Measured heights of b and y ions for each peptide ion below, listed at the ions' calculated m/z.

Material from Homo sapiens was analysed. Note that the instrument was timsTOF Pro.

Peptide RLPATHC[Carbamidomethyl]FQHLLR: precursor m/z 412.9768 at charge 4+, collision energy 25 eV
438.282:1.00 "b4"
401.287:0.83 "y3"
539.330:0.74 "b5"
538.346:0.60 "y4"
556.277:0.54 "b9^2+"
666.405:0.53 "y5"
269.677:0.50 "y4^2+"
624.806:0.46 "b10^2+"
338.698:0.45 "b6^2+"
288.203:0.39 "y2"
973.504:0.35 "y7"
418.713:0.32 "b7^2+"
367.245:0.31 "b3"
487.255:0.25 "y7^2+"
676.389:0.25 "b6"
983.488:0.25 "b8"
270.192:0.22 "b2"
555.785:0.18 "y8^2+"
813.473:0.17 "y6"
407.240:0.06 "y6^2+"
1111.547:0.06 "b9"

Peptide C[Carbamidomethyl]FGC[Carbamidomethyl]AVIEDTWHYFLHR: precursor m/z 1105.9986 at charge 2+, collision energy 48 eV
872.453:1.00 "y6"
596.196:0.84 "b5"
308.106:0.79 "b2"
425.262:0.78 "y3"
525.158:0.77 "b4"
808.348:0.70 "b7"
695.264:0.61 "b6"
312.178:0.59 "y2"
735.394:0.59 "y5"
1274.607:0.55 "y9"
1159.580:0.46 "y8"
365.128:0.34 "b3"
572.330:0.33 "y4"
937.391:0.27 "b8"
1615.802:0.24 "y12"
1058.532:0.13 "y7"
1516.733:0.13 "y11"
1403.649:0.12 "y10"

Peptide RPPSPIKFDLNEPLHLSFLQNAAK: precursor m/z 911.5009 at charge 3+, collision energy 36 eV
746.401:1.00 "b13^2+"
669.880:0.47 "y12^2+"
564.812:0.40 "y10^2+"
1045.065:0.40 "b18^2+"
697.875:0.34 "b12^2+"
734.401:0.34 "y13^2+"
776.478:0.32 "b7"
1338.753:0.32 "y12"
979.013:0.31 "y17^2+"
847.965:0.29 "y15^2+"
871.473:0.27 "b15^2+"
1222.658:0.27 "b21^2+"
531.289:0.24 "y5"
878.473:0.24 "y8"
1293.695:0.18 "b23^2+"
403.230:0.17 "y4"
1151.657:0.15 "b10"
1038.573:0.14 "b9"
928.015:0.07 "b16^2+"

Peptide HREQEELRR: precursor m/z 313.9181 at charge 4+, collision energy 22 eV
351.698:1.00 "y5^2+"
276.138:0.91 "b4^2+"
480.249:0.70 "y7^2+"
287.177:0.61 "y4^2+"
222.656:0.58 "y3^2+"
551.268:0.57 "b4"
444.304:0.56 "y3"
331.220:0.42 "y2"

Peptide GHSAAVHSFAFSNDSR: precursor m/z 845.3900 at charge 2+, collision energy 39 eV
725.321:1.00 "y6"
1408.660:0.99 "y13"
965.459:0.96 "b10"
660.321:0.90 "b7"
424.194:0.87 "b5"
262.151:0.80 "y2"
578.253:0.67 "y5"
523.262:0.63 "b6"
491.221:0.56 "y4"
1337.623:0.56 "y12"
282.120:0.39 "b3"
943.427:0.36 "y8"
1030.459:0.36 "y9"
1167.518:0.34 "y10"
1112.527:0.29 "b11"
796.358:0.20 "y7"
894.422:0.17 "b9"
353.157:0.14 "b4"
747.353:0.14 "b8"

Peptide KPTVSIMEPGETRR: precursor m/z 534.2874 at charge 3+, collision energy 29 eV
736.880:1.00 "y13^2+"
688.354:0.81 "y12^2+"
585.297:0.63 "b11^2+"
637.830:0.56 "y11^2+"
588.296:0.49 "y10^2+"
358.196:0.41 "y6^2+"
226.155:0.32 "b2"
492.265:0.29 "b9^2+"
715.385:0.28 "y6"
635.821:0.26 "b12^2+"
281.159:0.25 "y4^2+"
432.268:0.25 "y3"
513.303:0.25 "b5"
757.428:0.25 "b7"
544.779:0.22 "y9^2+"
626.387:0.20 "b6"
488.237:0.19 "y8^2+"
618.332:0.16 "y5"
975.468:0.13 "y8"
327.203:0.13 "b3"
1088.552:0.11 "y9"
1175.584:0.10 "y10"
844.427:0.05 "y7"
886.470:0.05 "b8"
1274.652:0.05 "y11"
1375.700:0.05 "y12"

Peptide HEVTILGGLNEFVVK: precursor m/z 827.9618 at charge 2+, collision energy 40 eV
267.109:1.00 "b2"
366.177:0.96 "b3"
467.225:0.87 "b4"
580.309:0.87 "b5"
905.509:0.74 "y8"
345.250:0.65 "y3"
693.393:0.64 "b6"
246.181:0.47 "y2"
962.531:0.43 "y9"
1409.742:0.43 "b13"
807.436:0.42 "b8"
1034.563:0.41 "b10"
920.520:0.38 "b9"
750.414:0.37 "b7"
1163.605:0.34 "b11"
1517.857:0.30 "y14"
1188.699:0.24 "y11"
492.318:0.22 "y4"
621.361:0.19 "y5"
735.404:0.17 "y6"
1388.815:0.17 "y13"
848.488:0.15 "y7"
1075.615:0.14 "y10"
1289.746:0.08 "y12"

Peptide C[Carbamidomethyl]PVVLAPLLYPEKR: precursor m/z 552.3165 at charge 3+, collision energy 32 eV
692.373:1.00 "y5"
529.309:0.79 "y4"
805.457:0.54 "y6"
918.541:0.37 "y7"
508.300:0.32 "y8^2+"
456.228:0.31 "b4"
258.091:0.29 "b2"
850.486:0.27 "b8"
640.349:0.27 "b6"
1086.631:0.23 "y9"
303.214:0.21 "y2"
357.159:0.19 "b3"
265.158:0.18 "y4^2+"
737.401:0.17 "b7"
1015.594:0.17 "y8"
459.774:0.15 "y7^2+"
346.690:0.12 "y5^2+"
963.570:0.11 "b9"
432.257:0.07 "y3"
569.312:0.07 "b5"
1199.715:0.07 "y10"

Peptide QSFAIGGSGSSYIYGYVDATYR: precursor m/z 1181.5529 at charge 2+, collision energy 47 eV
338.182:1.00 "y2"
434.203:0.89 "b4"
510.267:0.85 "y4"
1107.510:0.79 "y9"
944.447:0.75 "y8"
625.294:0.74 "y5"
547.287:0.72 "b5"
887.426:0.69 "y7"
661.330:0.67 "b7"
604.309:0.63 "b6"
805.384:0.60 "b9"
439.230:0.53 "y3"
363.166:0.52 "b3"
724.362:0.43 "y6"
979.448:0.42 "b11"
1220.595:0.40 "y10"
1255.595:0.27 "b13"
1614.743:0.14 "y14"
748.362:0.12 "b8"

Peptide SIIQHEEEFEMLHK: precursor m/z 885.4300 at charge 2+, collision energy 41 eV
314.207:1.00 "b3"
397.256:0.57 "y3"
284.172:0.45 "y2"
528.296:0.41 "y4"
1191.535:0.39 "y9"
708.367:0.34 "b6"
933.450:0.33 "y7"
1373.604:0.33 "b11"
201.123:0.25 "b2"
579.325:0.20 "b5"
1062.492:0.20 "y8"
442.266:0.09 "b4"

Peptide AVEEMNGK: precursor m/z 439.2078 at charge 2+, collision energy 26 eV
560.238:1.00 "b5"
449.218:0.93 "y4"
707.303:0.75 "y6"
578.260:0.60 "y5"
318.177:0.46 "y3"
204.134:0.35 "y2"
806.371:0.28 "y7"

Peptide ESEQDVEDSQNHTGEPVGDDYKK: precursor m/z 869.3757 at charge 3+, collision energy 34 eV
730.344:1.00 "y13^2+"
589.210:0.84 "b5"
1066.972:0.82 "y19^2+"
673.323:0.78 "y12^2+"
688.278:0.73 "b6"
1239.039:0.72 "y22^2+"
843.330:0.70 "b15^2+"
959.924:0.69 "y17^2+"
1009.458:0.63 "y18^2+"
461.237:0.60 "y8^2+"
725.346:0.60 "y6"
1195.523:0.52 "y21^2+"
921.468:0.45 "y8"
895.403:0.40 "y16^2+"
1131.001:0.34 "y20^2+"
438.271:0.31 "y3"
474.183:0.31 "b4"
604.793:0.15 "y11^2+"
837.890:0.15 "y15^2+"

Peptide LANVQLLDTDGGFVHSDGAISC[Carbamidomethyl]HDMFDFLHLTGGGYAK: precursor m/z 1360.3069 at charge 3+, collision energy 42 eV
1318.586:1.00 "y24^2+"
526.298:0.72 "b5"
1657.256:0.66 "b30^2+"
299.171:0.63 "b3"
1498.676:0.45 "y28^2+"
653.325:0.36 "y7"
867.493:0.31 "b8"
1470.166:0.31 "y27^2+"
1016.552:0.21 "y10"
639.382:0.19 "b6"
381.213:0.18 "y3"
1556.757:0.18 "y14"